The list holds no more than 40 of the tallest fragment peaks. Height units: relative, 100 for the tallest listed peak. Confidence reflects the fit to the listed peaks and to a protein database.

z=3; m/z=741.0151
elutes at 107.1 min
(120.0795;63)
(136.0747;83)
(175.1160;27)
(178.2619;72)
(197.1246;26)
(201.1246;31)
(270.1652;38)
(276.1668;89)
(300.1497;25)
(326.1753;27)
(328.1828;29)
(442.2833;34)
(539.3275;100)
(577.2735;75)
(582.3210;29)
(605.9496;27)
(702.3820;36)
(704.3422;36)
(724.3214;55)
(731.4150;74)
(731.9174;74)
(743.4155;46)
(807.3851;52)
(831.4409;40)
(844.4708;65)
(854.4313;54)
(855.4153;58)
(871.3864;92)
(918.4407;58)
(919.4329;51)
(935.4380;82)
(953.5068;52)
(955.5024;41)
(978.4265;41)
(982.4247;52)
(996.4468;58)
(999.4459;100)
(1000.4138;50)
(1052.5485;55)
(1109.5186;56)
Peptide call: QVLDM[Oxidation]TYELIQFM[Oxidation]WDTR
How sure: firm, 99%
Precursor error: +0.2 ppm
Matched intensity: 41%
Precursor neutral mass: 2220.023 Da
Fragment assignments: 999.4459 -> y7, 871.3864 -> y6, 276.1668 -> y2, 136.0747 -> imm(Y), 577.2735 -> y4, 120.0795 -> imm(F), 996.4468 -> b8, 1109.5186 -> b9, 724.3214 -> y5, 982.4247 -> y7-NH3, 807.3851 -> y6-CH4SO, 978.4265 -> b8-H2O, 704.3422 -> b6, 175.1160 -> y1

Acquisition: Conditions of this sample: organism: Saccharomyces cerevisiae. Proteolysis was carried out with trypsin. Fragmentation type: HCD.